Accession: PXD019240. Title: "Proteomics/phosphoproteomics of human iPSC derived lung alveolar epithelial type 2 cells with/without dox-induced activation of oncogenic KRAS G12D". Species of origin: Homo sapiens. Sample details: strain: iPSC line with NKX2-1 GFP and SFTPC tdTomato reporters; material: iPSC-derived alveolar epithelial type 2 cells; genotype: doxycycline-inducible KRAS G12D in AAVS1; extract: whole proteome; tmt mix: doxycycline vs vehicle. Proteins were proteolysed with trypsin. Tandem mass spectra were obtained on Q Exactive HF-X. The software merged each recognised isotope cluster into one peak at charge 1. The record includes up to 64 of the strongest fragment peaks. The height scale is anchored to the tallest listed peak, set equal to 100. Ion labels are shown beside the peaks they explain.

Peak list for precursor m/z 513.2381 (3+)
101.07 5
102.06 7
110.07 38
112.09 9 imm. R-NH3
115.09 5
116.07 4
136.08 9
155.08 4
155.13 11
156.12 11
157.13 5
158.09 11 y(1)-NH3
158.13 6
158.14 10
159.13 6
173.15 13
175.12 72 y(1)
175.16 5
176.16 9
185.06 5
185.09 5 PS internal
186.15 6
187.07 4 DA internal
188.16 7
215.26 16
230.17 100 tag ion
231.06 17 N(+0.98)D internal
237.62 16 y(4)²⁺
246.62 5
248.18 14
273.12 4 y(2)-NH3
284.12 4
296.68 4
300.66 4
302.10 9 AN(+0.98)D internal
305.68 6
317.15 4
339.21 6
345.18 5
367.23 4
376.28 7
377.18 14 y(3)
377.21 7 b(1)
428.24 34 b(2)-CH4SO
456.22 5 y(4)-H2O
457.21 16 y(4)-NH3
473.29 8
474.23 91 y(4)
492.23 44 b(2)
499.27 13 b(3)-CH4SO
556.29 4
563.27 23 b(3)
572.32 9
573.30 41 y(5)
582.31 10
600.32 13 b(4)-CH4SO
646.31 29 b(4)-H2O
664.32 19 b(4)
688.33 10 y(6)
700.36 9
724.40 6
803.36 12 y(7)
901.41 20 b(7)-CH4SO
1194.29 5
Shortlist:
- (+229.16)-M(+15.99)DATAN(+0.98)DVPSDR (near certain)
Mods: a TMT 6/10/11-plex tag on the N-terminus, oxidation on M1 and deamidation on N6
Formula: C58[13C]4H101N16[15N]O26S
Monoisotopic mass: 1536.6929 Da
Precursor error: -0.3 ppm
Explained intensity: 68%
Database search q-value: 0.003
Neutral mass: 1536.692 Da
Order not shown by the fragments: S10-D11